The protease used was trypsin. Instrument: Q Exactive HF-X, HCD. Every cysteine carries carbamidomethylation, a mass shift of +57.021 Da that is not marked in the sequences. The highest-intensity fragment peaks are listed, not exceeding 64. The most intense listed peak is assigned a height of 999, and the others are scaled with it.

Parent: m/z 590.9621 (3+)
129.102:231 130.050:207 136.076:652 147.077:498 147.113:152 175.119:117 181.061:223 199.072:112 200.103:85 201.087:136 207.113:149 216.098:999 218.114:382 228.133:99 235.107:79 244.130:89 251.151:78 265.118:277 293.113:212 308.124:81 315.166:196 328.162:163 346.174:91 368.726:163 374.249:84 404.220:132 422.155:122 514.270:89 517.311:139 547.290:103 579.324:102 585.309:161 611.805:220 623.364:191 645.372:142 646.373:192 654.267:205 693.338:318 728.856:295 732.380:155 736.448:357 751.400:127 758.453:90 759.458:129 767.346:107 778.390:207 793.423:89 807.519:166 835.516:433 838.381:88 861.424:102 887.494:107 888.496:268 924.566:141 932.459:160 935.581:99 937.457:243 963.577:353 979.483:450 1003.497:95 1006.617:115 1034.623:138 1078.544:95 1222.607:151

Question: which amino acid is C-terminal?
K, lysine.

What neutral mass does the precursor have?
Taking the proton mass 1.00728 off the m/z and then multiplying by 3 gives 1769.864 Da.

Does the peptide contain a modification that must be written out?
None.

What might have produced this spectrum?
SQVAYGSVGEVDRFEK
Reliability: 99%
Next best: none

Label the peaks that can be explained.
147.113 y1
579.324 y4
793.423 y6
979.483 y8
1078.544 y9
1222.607 y11
611.805 y11^2+
693.338 y12^2+
728.856 y13^2+
778.390 y14^2+
216.098 b2
315.166 b3
129.102 y1-H2O
199.072 b2-NH3
244.130 GSV internal
308.124 YGS internal
136.076 immonium Y

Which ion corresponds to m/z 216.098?
For m/z 216.098, the assignment is b2: the first 2 residues (SQ), charge 1+.